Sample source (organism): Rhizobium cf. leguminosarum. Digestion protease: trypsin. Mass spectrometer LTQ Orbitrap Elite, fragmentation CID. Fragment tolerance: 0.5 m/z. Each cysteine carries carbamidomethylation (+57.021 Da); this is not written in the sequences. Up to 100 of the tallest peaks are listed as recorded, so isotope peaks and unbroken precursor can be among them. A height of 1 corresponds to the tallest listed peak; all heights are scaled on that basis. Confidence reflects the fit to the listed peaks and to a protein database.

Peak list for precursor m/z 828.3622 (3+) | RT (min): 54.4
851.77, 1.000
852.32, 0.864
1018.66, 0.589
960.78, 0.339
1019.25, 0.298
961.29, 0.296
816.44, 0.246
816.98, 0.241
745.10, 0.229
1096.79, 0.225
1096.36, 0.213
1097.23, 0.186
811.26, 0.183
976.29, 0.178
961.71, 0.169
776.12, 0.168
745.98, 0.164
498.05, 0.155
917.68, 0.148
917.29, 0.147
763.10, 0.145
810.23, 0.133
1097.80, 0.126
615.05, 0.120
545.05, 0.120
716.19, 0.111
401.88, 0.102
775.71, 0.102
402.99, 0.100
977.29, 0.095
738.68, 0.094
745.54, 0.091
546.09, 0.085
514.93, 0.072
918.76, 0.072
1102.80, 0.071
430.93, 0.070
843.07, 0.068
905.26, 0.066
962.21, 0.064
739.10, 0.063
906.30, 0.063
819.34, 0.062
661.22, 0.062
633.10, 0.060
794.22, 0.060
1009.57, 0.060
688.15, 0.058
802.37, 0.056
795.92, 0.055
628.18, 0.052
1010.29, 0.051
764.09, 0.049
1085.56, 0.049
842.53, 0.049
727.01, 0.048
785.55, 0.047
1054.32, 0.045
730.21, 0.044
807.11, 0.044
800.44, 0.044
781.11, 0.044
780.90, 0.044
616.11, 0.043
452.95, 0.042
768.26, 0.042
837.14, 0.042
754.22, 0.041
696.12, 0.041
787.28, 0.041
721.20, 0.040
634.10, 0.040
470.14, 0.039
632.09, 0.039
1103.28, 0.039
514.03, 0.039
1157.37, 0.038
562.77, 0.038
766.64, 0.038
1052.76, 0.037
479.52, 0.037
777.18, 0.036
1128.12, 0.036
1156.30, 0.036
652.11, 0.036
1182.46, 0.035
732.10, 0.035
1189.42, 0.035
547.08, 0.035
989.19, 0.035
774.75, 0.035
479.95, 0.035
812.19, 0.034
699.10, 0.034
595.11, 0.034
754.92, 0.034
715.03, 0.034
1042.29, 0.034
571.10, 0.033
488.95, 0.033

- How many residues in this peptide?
  It has 22 residues.

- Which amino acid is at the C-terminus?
  Arginine (R)

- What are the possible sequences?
  QYGVDSMPETGENVAEDYHVSR - secure, 99%

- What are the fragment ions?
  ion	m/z
y4	498.05
y5	661.22
y6	776.12
y7	905.26
y8	976.29
y10	1189.42
y13²⁺	738.68
y15²⁺	851.77
y16²⁺	917.68
y17²⁺	960.78
y18²⁺	1018.66
y20²⁺	1096.79
b7	781.11
b5-H2O	545.05
b7-H2O	763.10
b14-H2O²⁺	745.10
y6 M+1	777.18
y8 M+1	977.29

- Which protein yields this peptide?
  Beta-ketoadipyl-CoA thiolase (A4U53_32495, A0A179BDN7, Rhizobium leguminosarum), residues 157 to 178; the same sequence is also encoded elsewhere (other genes: 7).

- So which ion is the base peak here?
  That peak, m/z 851.77, is y15²⁺: the last 15 residues (PETGENVAEDYHVSR), charge 2+.